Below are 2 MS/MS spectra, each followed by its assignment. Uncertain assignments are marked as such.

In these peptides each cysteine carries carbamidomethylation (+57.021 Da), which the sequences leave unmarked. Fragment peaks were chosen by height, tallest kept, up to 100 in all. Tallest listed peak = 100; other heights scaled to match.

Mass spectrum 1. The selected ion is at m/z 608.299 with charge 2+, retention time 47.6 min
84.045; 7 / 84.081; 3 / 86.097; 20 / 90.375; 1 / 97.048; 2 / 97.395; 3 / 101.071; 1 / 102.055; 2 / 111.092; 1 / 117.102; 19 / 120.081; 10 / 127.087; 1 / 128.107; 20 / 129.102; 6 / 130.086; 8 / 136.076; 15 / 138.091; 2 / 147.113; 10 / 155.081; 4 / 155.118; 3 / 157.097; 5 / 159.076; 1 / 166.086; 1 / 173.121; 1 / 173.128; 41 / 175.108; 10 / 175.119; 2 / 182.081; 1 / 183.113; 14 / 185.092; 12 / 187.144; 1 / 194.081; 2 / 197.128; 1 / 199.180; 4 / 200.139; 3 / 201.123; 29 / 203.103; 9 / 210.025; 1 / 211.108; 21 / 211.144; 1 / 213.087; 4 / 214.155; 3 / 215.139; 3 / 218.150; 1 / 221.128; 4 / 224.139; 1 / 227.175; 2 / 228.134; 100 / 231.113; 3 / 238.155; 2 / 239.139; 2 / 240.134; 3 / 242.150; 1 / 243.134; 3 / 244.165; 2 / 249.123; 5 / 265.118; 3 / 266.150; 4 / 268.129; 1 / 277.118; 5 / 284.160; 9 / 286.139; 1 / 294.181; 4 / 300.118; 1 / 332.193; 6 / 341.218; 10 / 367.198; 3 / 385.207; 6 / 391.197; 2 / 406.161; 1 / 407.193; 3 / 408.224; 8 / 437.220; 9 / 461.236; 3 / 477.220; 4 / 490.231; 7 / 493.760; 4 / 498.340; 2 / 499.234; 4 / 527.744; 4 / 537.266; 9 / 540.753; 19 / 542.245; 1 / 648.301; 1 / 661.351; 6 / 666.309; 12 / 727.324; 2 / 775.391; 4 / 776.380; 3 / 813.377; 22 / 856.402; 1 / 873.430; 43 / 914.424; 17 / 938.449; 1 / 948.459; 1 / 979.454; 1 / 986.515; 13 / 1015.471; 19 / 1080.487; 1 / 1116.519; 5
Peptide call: VTTTFEENFK (prob. 0.75)
Labelled peaks: [(173.13, "a2"), (201.12, "b2"), (813.38, "y6"), (1015.47, "y8"), (914.42, "y7"), (183.11, "b2-H2O"), (666.31, "y5"), (120.08, "immonium F"), (147.11, "y1"), (284.16, "b3-H2O"), (537.27, "y4"), (408.22, "y3"), (130.09, "y1-NH3"), (84.05, "immonium E-H2O"), (385.21, "b4-H2O"), (129.10, "y1-H2O"), (1116.52, "y9"), (294.18, "y2"), (499.23, "y8-H2O++"), (84.08, "immonium K-NH3"), (407.19, "y6++"), (102.06, "immonium E"), (391.20, "y3-NH3"), (648.30, "y5-H2O"), (406.16, "internal-FEE")]

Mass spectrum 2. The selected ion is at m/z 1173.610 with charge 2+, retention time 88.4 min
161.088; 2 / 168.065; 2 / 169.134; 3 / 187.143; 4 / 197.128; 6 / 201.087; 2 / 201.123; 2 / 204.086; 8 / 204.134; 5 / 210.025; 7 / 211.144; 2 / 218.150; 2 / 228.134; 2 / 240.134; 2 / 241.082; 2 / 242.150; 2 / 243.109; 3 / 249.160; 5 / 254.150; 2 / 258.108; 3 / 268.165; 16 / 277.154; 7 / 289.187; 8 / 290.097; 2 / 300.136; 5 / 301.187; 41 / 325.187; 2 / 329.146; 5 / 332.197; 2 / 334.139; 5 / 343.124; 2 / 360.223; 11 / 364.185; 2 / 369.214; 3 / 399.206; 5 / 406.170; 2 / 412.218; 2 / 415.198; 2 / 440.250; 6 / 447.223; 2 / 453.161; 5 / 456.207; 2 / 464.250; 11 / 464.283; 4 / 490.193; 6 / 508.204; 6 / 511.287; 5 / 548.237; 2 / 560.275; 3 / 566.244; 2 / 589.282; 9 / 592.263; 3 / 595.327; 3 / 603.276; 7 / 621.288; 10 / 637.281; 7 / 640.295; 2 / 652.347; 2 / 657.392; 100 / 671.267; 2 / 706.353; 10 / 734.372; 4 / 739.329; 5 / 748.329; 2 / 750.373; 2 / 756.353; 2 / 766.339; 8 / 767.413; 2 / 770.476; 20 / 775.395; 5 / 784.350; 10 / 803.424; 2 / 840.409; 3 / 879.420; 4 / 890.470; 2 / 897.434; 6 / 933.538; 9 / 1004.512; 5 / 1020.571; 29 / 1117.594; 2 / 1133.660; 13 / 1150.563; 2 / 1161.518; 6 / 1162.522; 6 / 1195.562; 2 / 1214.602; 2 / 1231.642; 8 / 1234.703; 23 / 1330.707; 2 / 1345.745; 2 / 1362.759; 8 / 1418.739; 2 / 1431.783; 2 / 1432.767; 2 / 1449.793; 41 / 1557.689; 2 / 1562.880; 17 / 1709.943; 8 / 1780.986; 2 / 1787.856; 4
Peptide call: LYSSDAFISQTISYIPSLAAAK (prob. 0.75)
Labelled peaks: [(657.39, "y7"), (1449.79, "y14"), (1020.57, "y10"), (1234.70, "y12"), (770.48, "y8"), (1562.88, "y15"), (1133.66, "y11"), (360.22, "y4"), (784.35, "b7"), (933.54, "y9"), (289.19, "y3"), (1362.76, "y13"), (766.34, "b7-H2O"), (1709.94, "y16"), (637.28, "b6"), (277.15, "b2"), (440.25, "internal-PSLAA"), (897.43, "b8"), (511.29, "internal-PSLAAA"), (453.16, "internal-YSSD"), (249.16, "a2"), (334.14, "internal-DAF"), (879.42, "b8-H2O"), (369.21, "internal-PSLA"), (1780.99, "y17"), (1345.75, "y13-NH3"), (1431.78, "y14-H2O"), (447.22, "internal-DAFI"), (1195.56, "b11-H2O"), (201.12, "y2-NH3"), (1432.77, "y14-NH3"), (218.15, "y2"), (290.10, "internal-SSD"), (364.19, "b3"), (756.35, "a7"), (211.14, "internal-IP"), (332.20, "internal-AFI"), (566.24, "b5"), (548.24, "b5-H2O")]

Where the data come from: Organism of origin: Porites lobata. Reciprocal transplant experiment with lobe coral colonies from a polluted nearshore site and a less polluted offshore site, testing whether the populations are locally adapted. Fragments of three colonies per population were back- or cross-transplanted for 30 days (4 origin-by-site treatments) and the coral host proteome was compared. Coral host S9 fraction in 6 M urea, centrifuged to remove zooxanthellae; reduced, alkylated, trypsin-digested; nanoLC C18 (5-35% acetonitrile, 90 min) on Q Exactive, top-20 DDA, triplicate injections, QC every 5th injection. Experimental condition: material: coral fragment; extract: host S9 post-mitochondrial protein fraction, tryptic digest. Proteins were cut into peptides with trypsin. Spectra were acquired by HCD fragmentation; the instrument was Q Exactive.